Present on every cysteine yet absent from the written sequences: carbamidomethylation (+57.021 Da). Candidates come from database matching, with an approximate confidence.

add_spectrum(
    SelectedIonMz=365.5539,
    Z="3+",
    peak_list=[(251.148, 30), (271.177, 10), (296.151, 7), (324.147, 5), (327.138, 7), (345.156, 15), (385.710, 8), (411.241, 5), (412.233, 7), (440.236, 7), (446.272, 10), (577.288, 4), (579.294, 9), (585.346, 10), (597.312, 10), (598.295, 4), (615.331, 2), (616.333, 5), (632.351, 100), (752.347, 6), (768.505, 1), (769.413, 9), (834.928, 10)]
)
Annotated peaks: nothing assigned
Possible sequences: none found

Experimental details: The specimen is from Homo sapiens. Enzyme used for proteolysis: trypsin. Instrument: timsTOF Pro. Fragment m/z values are singly charged equivalents where a charge could be assigned, and as recorded otherwise.